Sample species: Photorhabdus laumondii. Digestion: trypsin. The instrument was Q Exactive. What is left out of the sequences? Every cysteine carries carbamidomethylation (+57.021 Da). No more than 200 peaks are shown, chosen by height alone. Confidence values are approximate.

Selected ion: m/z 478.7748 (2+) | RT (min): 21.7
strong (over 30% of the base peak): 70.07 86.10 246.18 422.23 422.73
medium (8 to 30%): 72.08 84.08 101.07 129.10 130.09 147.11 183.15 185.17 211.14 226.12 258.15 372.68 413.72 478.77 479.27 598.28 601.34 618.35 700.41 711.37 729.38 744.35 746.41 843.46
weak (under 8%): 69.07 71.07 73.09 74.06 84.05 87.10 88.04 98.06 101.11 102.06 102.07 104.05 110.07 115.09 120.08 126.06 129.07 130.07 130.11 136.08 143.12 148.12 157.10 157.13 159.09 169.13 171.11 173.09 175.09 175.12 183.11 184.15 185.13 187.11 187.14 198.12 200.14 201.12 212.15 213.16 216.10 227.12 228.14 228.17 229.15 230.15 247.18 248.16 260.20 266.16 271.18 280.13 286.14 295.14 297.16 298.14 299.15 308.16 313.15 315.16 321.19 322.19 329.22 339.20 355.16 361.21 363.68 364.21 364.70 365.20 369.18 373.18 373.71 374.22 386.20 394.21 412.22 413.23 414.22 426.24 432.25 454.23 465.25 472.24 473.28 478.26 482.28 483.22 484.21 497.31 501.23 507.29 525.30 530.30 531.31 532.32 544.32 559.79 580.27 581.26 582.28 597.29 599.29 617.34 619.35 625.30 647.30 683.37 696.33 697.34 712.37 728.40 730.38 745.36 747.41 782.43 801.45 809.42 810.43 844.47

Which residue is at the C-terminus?
Lysine, i.e. K.

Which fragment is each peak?
y1	147.11
y2	246.18
y3	361.21
y4	432.25
y5	531.31
y5²⁺	266.16
y6	618.35
y7	746.41
y7²⁺	373.71
y8	843.46
y8²⁺	422.23
b2	211.14
b3	339.20
b4	426.24
b5	525.30
b7	711.37
y1-H2O	129.10
y1-NH3	130.09
y2-H2O	228.17
y2-NH3	229.15
y7-H2O	728.40
y7-NH3	729.38
y7-H2O²⁺	364.70
y8-H2O²⁺	413.23
y8-NH3²⁺	413.72
b3-H2O	321.19
b5-H2O	507.29
a2	183.15
a5	497.31
a7	683.37
parent²⁺	478.77
int. VA-CO	143.12
int. VA	171.11
int. SV	187.11
int. PQ-CO	198.12
int. QS	216.10
int. PQ	226.12
int. SVA	258.15
int. VAD	286.14
int. PQS-H2O	295.14
int. QSV-H2O	297.16
int. PQS	313.15
int. QSV	315.16
int. SVAD	373.18
int. QSVA	386.20
int. PQSV	412.22
int. PQSVAD	598.28
immonium P	70.07
immonium V	72.08
immonium Q-NH3	84.05
immonium K-NH3	84.08
immonium L/I	86.10
immonium D	88.04
immonium Q	101.07
immonium K	101.11
immonium P+i	71.07
immonium V+i	73.09
immonium L/I+i	87.10
immonium Q+i	102.07
y1-H2O+i	130.11
y1+i	148.12
a2+i	184.15
b2+i	212.15
int. PQ+i	227.12
y2+i	247.18
b3-H2O+i	322.19
y7-H2O²⁺+i	365.20
y8-NH3²⁺+i	414.22
y8²⁺+i	422.73
parent²⁺+i	479.27
y5+i	532.32
int. PQSVAD+i	599.29
y6+i	619.35
b7+i	712.37
y7-NH3+i	730.38
y7+i	747.41
y8+i	844.47

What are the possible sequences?
LPQSVADVK (confidence 0.99)

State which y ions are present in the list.
y1, y2, y3, y4, y5, y6, y7 and y8.

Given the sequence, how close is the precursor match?
The m/z calculates to 478.7742, so the error is +1.3 ppm.

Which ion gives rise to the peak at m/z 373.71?
m/z 373.71 is identified as y7²⁺, representing the last 7 residues (QSVADVK), charge 2+.

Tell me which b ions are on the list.
b2, b3, b4, b5 and b7.